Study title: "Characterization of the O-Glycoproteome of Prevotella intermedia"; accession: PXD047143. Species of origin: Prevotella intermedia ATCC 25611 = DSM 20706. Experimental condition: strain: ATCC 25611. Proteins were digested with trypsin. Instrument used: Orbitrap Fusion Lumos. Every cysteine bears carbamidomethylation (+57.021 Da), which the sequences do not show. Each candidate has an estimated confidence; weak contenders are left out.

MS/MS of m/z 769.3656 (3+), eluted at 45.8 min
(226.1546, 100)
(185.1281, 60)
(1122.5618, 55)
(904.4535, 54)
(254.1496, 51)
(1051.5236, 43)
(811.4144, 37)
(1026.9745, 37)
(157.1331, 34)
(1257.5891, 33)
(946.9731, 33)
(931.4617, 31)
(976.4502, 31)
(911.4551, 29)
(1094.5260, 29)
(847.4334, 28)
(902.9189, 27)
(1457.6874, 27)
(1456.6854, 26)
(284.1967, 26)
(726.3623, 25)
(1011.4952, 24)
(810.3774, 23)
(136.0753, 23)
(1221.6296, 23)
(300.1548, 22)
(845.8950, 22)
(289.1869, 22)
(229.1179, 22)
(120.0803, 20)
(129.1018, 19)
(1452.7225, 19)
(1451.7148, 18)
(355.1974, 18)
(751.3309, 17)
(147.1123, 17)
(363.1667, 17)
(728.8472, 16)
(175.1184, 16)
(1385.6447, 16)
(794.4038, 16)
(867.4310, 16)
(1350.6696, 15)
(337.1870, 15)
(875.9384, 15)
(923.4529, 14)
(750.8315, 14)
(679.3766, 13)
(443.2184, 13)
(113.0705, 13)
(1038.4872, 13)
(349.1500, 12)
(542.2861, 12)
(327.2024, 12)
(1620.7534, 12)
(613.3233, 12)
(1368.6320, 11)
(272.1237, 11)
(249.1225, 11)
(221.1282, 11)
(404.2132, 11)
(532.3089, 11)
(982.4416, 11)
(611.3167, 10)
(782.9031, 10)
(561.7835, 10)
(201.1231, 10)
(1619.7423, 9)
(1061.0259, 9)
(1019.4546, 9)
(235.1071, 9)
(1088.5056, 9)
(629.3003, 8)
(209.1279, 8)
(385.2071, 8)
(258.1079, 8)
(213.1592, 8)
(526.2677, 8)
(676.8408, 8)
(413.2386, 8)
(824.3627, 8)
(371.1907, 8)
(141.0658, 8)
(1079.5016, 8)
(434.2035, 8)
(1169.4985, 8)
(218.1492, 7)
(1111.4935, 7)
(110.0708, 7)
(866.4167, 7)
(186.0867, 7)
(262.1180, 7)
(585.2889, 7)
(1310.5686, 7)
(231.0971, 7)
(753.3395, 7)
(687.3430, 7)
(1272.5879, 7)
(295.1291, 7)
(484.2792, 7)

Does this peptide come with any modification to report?
Yes, record an acetaldehyde adduct on the N-terminus.

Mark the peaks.
147.1123 (y1 +K), 218.1492 (y2 +A), 289.1869 (y3 +A), 404.2132 (y4 +D), 532.3089 (y5 +K), 679.3766 (y6 +F), 794.4038 (y7 +D), 931.4617 (y8 +H), 1094.5260 (y9 +Y), 1257.5891 (y10 +Y), 629.3003 (y10^2), 1385.6447 (y11 +Q), 1456.6854 (y12 +A), 728.8472 (y12^2), 1619.7423 (y13 +Y), 810.3774 (y13^2), 845.8950 (y14^2 +A), 902.9189 (y15^2 +N), 976.4502 (y16^2 +F), 1026.9745 (y17^2 +T), 141.0658 (b1 +[Delta:H(2)C(2)]-N), 254.1496 (b2 +L), 355.1974 (b3 +T), 687.3430 (b6 +FNA), 129.1018 (y1-H2O), 201.1231 (y2-NH3), 1368.6320 (y11-NH3), 337.1870 (b3-H2O), 113.0705 (a1), 226.1546 (a2), 327.2024 (a3), 258.1079 (internal DAA), 349.1500 (internal NAY), 363.1667 (internal TFN), 434.2035 (internal TFNA), 110.0708 (imm H), 120.0803 (imm F), 136.0753 (imm Y), 1457.6874 (y12 13C), 1620.7534 (y13 13C)

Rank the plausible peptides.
{"[Delta:H(2)C(2)]-NLTFNAYAQYYHDFKDAAK": "90%"}

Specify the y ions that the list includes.
y1, y2, y3, y4, y5, y6, y7, y8, y9, y10, y11, y12, y13, y14, y15, y16 and y17.

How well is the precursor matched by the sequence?
By calculation the m/z is 769.3674, which means an error of -2.3 ppm.

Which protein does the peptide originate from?
SusC/RagA family protein (CTM58_09530, A0A2M8TWG0), residues 511 to 529 (shared; other genes: 11).